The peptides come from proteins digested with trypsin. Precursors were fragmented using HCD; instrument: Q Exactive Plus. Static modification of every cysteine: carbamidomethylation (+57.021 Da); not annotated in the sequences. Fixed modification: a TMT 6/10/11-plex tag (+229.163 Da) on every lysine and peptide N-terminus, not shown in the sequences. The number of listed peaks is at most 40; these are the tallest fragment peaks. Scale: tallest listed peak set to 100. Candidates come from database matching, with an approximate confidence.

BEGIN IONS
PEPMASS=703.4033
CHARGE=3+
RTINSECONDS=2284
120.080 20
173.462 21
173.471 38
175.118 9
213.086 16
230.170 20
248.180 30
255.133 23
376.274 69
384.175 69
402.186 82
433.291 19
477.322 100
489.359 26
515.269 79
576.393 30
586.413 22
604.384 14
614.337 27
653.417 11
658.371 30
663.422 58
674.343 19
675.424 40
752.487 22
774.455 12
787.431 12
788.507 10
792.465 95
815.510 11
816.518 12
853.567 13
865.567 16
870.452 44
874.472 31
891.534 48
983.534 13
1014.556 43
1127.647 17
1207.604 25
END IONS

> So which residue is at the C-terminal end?
K, that is, lysine.

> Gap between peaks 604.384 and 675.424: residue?
The residue matching the gap of 71.040 is alanine (A), residue mass 71.037.

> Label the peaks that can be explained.
y1 (376.274), y2 (489.359), y3 (604.384), y4 (675.424), y5 (788.507), b6 (874.472), b9 (1207.604), imm F (120.080), intact tag (230.170)

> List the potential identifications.
1. DTISLDFEGLIADIK	secure, 99%

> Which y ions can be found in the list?
y1, y2, y3, y4 and y5.

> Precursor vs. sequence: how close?
Error +3.0 ppm vs. calculated m/z 703.4012.